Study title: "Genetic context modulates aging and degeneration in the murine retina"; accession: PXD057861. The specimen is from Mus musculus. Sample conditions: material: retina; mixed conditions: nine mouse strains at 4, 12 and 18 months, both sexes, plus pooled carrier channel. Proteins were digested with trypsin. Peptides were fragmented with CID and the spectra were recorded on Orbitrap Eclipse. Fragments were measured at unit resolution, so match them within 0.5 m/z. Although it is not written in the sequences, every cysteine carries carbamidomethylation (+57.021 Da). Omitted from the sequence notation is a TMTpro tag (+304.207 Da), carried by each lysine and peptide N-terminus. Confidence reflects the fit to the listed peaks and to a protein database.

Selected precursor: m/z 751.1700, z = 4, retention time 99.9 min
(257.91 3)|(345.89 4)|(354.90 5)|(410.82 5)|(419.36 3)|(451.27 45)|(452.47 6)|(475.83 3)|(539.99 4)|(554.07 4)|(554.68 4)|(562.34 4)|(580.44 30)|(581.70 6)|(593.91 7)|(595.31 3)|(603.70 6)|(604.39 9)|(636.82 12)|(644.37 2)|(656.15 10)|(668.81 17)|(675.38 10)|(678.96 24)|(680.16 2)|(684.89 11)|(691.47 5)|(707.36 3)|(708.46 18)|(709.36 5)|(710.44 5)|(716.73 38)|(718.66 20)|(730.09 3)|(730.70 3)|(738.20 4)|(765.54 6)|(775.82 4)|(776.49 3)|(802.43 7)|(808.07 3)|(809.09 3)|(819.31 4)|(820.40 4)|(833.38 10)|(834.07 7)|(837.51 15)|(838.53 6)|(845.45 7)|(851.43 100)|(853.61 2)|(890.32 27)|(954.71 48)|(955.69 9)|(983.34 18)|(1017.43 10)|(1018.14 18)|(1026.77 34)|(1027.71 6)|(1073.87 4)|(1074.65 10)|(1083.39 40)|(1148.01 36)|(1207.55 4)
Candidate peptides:
  TKLEQQVDDLEGSLEQEK - 99%
PTMs: only the fixed ones
Molecular formula: C111[13C]21H220N26[15N]6O45
Theoretical neutral mass: 3000.6437 Da
Error: +2.4 ppm
Explained intensity: 48%
Backbone bonds with an ion: 9 of 17
Peak assignments:
- y3^2, 354.90
- y1, 451.27
- y2-H2O, 562.34
- y2, 580.44
- y9^2 or b6^2, 668.81
- y3-NH3, 691.47
- y3, 708.46
- y3 13C, 709.36
- b7^2, 718.66
- y12^2 or b9^2, 833.38
- y4, 837.51
- b10^2, 890.32
- b11^2, 954.71
- b12^2, 983.34
- b13^2, 1026.77
- b14^2, 1083.39
- b15^2, 1148.01